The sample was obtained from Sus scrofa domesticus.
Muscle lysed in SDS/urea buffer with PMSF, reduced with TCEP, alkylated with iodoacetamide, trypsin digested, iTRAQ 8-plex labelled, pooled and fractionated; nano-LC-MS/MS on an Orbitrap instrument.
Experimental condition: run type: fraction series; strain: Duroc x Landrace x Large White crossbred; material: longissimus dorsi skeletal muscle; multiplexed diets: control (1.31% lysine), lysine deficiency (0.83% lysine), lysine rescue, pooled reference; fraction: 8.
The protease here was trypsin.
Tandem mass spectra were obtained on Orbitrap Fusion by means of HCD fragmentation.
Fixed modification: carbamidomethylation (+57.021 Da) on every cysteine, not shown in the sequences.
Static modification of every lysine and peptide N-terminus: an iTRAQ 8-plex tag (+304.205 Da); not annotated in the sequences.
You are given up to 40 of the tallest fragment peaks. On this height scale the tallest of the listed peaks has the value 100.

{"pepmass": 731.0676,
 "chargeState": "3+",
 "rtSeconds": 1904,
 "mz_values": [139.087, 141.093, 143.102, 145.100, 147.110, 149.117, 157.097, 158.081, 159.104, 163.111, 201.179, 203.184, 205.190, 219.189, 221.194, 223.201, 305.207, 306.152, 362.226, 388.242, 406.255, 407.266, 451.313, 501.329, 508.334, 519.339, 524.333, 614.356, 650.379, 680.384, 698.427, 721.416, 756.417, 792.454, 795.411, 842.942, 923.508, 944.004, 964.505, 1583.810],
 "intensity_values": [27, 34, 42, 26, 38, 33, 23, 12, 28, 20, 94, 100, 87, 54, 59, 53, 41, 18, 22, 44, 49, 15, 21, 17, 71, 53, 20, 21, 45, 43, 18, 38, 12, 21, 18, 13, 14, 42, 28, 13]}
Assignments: {"451.313": "y1 +K", "508.334": "y2 +G", "680.384": "y4 +GD", "795.411": "y5 +D", "614.356": "y6(2+) +K", "406.255": "b1 +T", "519.339": "b2 +L", "650.379": "b3 +M", "721.416": "b4 +A", "792.454": "b5 +A", "964.505": "b7 +GD", "756.417": "b9(2+) +KD", "501.329": "b2-H2O"}
Hits: {"TLMAAGDKDGDGK": "secure, 99%"}
Formula: C72[13C]21H159N24[15N]3O30S | Monoisotopic mass: 2190.2082 Da | Mass error: -12.4 ppm